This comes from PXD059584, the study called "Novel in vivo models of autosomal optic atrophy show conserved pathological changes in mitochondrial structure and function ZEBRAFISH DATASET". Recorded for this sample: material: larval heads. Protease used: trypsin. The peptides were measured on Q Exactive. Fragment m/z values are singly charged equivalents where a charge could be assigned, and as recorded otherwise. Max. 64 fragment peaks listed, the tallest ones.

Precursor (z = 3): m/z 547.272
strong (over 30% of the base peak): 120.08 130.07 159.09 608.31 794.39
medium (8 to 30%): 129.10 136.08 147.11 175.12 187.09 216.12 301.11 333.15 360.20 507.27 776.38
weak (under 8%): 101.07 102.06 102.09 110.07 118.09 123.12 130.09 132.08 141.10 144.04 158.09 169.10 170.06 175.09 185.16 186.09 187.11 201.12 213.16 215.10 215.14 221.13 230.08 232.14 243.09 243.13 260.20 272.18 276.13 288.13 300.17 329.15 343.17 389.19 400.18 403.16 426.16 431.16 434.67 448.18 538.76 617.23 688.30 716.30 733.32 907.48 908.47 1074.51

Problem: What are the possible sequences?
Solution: VDNAFWLWTFQGR
Reliability: 0.99

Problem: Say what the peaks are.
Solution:
175.12: y1
232.14: y2
360.20: y3
507.27: y4
608.31: y5
794.39: y6
907.48: y7
215.10: b2
329.15: b3
400.18: b4
733.32: b6
158.09: y1-NH3
343.17: y3-NH3
776.38: y6-H2O
389.19: y6-NH3^2
716.30: b6-NH3
187.11: a2
186.09: internal NA
230.08: internal DN
272.18: internal WL-CO
276.13: internal FQ
288.13: internal WT
300.17: internal WL
301.11: internal DNA
333.15: internal NAF
448.18: internal DNAF
101.07: imm. Q
120.08: imm. F
159.09: imm. W

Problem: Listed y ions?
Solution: y1, y2, y3, y4, y5, y6 and y7.

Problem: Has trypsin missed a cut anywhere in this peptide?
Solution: Missed sites: 0.

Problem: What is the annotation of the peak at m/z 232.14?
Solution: The ion at m/z 232.14 is y2, corresponding to the last 2 residues (GR), charge 1+.

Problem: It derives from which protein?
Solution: Eukaryotic translation initiation factor 3 subunit B (eif3ba, X1WET9), residues 545 to 557.